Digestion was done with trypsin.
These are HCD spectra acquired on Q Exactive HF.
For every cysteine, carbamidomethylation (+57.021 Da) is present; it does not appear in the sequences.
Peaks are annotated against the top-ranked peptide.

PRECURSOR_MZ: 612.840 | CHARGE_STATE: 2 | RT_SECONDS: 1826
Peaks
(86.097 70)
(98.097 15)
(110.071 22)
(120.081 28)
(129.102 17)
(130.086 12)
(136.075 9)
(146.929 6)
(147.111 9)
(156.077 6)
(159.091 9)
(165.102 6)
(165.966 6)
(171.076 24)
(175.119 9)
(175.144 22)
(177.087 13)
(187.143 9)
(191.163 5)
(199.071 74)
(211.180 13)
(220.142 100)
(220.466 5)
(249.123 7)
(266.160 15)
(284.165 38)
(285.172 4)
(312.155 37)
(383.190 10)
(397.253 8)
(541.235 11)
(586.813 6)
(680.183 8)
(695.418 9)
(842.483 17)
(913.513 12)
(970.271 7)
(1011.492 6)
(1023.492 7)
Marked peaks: 147.111 = y1; 397.253 = y3; 695.418 = y6; 842.483 = y7; 913.513 = y8; 199.071 = b2; 312.155 = b3; 383.190 = b4; 129.102 = y1-H2O; 130.086 = y1-NH3; 266.160 = y2-H2O; 171.076 = a2; 284.165 = a3; 86.097 = imm. L/I; 110.071 = imm. H; 120.081 = imm. F
Shortlist:
* [Delta:H(2)C(2)]-DGLAFNALIHK (85%)
* none of these (15%)
Bond coverage: 6 of 10